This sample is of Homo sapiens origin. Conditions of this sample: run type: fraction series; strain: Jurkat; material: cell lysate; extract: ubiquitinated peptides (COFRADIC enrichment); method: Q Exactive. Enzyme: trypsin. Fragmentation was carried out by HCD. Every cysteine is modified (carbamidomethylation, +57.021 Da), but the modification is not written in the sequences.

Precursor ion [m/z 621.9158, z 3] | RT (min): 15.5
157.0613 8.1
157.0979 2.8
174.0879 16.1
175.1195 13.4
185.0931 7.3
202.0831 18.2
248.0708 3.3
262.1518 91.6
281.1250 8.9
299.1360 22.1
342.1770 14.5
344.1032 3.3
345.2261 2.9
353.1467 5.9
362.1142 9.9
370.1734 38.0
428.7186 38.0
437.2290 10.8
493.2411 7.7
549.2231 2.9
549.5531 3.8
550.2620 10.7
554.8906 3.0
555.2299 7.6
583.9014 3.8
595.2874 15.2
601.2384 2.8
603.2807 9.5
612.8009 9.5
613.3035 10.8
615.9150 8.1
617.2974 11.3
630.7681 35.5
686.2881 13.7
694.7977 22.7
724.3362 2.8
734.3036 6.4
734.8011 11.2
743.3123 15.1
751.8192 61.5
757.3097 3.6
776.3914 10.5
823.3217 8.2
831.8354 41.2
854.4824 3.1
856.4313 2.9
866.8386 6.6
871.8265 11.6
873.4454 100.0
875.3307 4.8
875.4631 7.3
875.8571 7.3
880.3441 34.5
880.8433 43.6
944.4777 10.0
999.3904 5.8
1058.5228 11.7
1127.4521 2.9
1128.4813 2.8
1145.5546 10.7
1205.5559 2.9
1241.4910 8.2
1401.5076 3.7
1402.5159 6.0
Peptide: NSCNQCN[+0.9840]EPRPEDSR (90%); else NSCNQ[+0.9840]CNEPRPEDSR (10%)
These differ only in where the modification sits.
Theoretical neutral mass: 1862.7272 Da; Matched intensity: 48%; Cleavages seen: 10 of 14; Measured neutral mass: 1862.726 Da; Residues whose order the peaks leave open: C6-N7, P9-R10, P11-D13
Fragment matches for the first candidate:
157.0613 8.1 n/a
157.0979 2.8 n/a
174.0879 16.1 a2+
175.1195 13.4 y1+
185.0931 7.3 n/a
202.0831 18.2 b2+
248.0708 3.3 internal SC
262.1518 91.6 y2+
281.1250 8.9 n/a
299.1360 22.1 n/a
342.1770 14.5 n/a
344.1032 3.3 b3-H2O+
345.2261 2.9 n/a
353.1467 5.9 n/a
362.1142 9.9 b3+
370.1734 38.0 n/a
428.7186 38.0 y7++
437.2290 10.8 n/a
493.2411 7.7 y8++
549.2231 2.9 n/a
549.5531 3.8 n/a
550.2620 10.7 n/a
554.8906 3.0 y13+++
555.2299 7.6 n/a
583.9014 3.8 y14+++
595.2874 15.2 internal PRPED
601.2384 2.8 n/a
603.2807 9.5 y5+
612.8009 9.5 n/a
613.3035 10.8 n/a
615.9150 8.1 p-H2O+++
617.2974 11.3 n/a
630.7681 35.5 y10++
686.2881 13.7 y11-NH3++
694.7977 22.7 y11++
724.3362 2.8 n/a
734.3036 6.4 n/a
734.8011 11.2 n/a
743.3123 15.1 y12-NH3++
751.8192 61.5 y12++
757.3097 3.6 n/a
776.3914 10.5 n/a
823.3217 8.2 y13-NH3++
831.8354 41.2 y13++
854.4824 3.1 n/a
856.4313 2.9 y7+
866.8386 6.6 y14-NH3++
871.8265 11.6 n/a
873.4454 100.0 n/a
875.3307 4.8 n/a
875.4631 7.3 n/a
875.8571 7.3 n/a
880.3441 34.5 n/a
880.8433 43.6 n/a
944.4777 10.0 n/a
999.3904 5.8 n/a
1058.5228 11.7 n/a
1127.4521 2.9 n/a
1128.4813 2.8 n/a
1145.5546 10.7 n/a
1205.5559 2.9 n/a
1241.4910 8.2 n/a
1401.5076 3.7 n/a
1402.5159 6.0 n/a